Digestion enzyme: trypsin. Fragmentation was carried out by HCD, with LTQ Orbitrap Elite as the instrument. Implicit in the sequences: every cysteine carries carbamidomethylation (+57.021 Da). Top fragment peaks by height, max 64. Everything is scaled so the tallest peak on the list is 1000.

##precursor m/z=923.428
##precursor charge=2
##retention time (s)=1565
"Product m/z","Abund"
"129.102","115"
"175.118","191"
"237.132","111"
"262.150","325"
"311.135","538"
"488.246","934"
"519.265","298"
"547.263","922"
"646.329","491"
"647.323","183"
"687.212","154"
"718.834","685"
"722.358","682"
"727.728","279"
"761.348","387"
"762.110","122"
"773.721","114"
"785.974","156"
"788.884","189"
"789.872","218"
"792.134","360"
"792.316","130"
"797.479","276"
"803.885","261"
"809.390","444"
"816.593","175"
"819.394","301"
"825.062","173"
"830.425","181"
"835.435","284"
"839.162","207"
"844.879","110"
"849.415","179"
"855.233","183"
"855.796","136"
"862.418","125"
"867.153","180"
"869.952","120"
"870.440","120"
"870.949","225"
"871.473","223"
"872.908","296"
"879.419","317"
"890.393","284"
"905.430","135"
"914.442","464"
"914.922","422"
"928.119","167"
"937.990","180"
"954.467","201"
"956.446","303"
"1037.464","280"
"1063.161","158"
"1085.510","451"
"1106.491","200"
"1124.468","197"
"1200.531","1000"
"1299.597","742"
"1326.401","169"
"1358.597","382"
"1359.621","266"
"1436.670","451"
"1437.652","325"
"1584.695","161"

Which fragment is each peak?
175.118 → y1 +R
262.150 → y2 +S
488.246 → y4 +PE
722.358 → y6 +PH
809.390 → y7 +S
956.446 → y8 +F
1085.510 → y9 +E
1200.531 → y10 +D
1299.597 → y11 +V
1436.670 → y12 +H
718.834 → y12++
311.135 → b3 +[Gln->pyro-Glu]-QAQ
547.263 → b5 +VH
646.329 → b6 +V
761.348 → b7 +D
890.393 → b8 +E
1037.464 → b9 +F
1358.597 → b12 +SPH
1584.695 → b14 +PE
1106.491 → b10-H2O
1437.652 → b13-H2O
519.265 → a5
914.922 → parent-NH3++

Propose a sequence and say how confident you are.
[Gln->pyro-Glu]-QAQVHVDEFSPHPESR (prob. 99%)

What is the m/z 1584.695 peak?
m/z 1584.695 is due to b14, that is, the first 14 residues (QAQVHVDEFSPHPE), charge 1+.

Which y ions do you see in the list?
y1, y2, y4, y6, y7, y8, y9, y10, y11 and y12.

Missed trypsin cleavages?
Missed sites: 0.

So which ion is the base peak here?
m/z 1200.531: y10, the last 10 residues (DEFSPHPESR), charge 1+.